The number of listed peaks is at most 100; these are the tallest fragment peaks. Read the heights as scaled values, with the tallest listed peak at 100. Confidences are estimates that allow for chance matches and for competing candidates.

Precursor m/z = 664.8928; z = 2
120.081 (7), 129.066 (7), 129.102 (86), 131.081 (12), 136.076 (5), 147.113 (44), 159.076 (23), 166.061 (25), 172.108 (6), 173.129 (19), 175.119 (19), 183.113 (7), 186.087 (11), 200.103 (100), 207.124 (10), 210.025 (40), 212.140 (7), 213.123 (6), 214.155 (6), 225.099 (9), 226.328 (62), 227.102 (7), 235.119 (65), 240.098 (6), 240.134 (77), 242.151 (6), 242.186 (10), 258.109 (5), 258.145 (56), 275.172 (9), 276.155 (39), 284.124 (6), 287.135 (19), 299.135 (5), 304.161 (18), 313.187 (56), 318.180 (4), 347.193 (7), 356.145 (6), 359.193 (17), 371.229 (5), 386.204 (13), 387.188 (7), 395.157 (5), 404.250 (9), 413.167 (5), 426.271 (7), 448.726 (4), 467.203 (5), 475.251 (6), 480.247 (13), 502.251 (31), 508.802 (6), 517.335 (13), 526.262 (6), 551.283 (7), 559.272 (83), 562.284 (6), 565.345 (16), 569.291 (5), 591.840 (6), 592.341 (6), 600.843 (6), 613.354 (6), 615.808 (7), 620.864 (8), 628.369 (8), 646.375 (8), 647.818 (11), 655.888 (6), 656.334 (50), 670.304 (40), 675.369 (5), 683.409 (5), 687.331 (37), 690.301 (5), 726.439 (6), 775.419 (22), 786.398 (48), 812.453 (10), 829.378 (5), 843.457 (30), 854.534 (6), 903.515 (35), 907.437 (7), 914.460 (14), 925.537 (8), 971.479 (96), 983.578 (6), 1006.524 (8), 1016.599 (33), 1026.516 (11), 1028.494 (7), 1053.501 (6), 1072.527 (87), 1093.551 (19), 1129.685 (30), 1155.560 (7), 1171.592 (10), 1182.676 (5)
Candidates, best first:
  AQLLKEELKEK (confidence 0.99)
Mods: none | Chemical formula: C59H105N15O19 | Calculated monoisotopic mass: 1327.7711 Da | Mass error: -0.1 ppm | Cleavages seen: 9 of 10 | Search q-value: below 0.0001 | Protein match: Prostaglandin-H2 D-isomerase (Ptgds, P22057) | Location: 152-162 | Organism: Rattus norvegicus | Measured neutral mass: 1327.771 Da | Order not fixed by the main ion series: A1-Q2
What each peak is: y1-H2O (129.102) | y1 (147.113) | a2 (172.108) | b2 (200.103) | y2-H2O (258.145) | y2 (276.155) | b3 (313.187) | LKE internal (371.229) | KEE internal (387.188) | y3 (404.250) | b4 (426.271) | y8++ (508.802) | y4 (517.335) | y9++ (565.345) | b10++ (591.840) | b10++ isotope (592.341) | y10-NH3++ (620.864) | y5-H2O (628.369) | y5 (646.375) | precursor-H2O++ (655.888) | b6 (683.409) | y6 (775.419) | b7 (812.453) | y7 (903.515) | b8 (925.537) | y8 (1016.599) | y9 (1129.685) | b10 (1182.676)
Likely co-fragmented peptide: GTVTGQVQGPEEK, charge 2, m/z 665.34; its peaks: b2 (159.076) | b4 (359.193) | y4 (502.251) | y5 (559.272) | y6 (687.331) | y7 (786.398) | y8 (914.460) | y9 (971.479) | y10 (1072.527) | y11 (1171.592)

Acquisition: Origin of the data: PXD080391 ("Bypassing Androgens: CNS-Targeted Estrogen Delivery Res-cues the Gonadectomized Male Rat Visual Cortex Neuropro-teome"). In terms of species, the sample is from Rattus norvegicus. Sample details: strain: Brown Norway; material: visual cortex; treatment: orchiectomy. Proteins were proteolysed with trypsin. Instrument of acquisition: Orbitrap Exploris 480.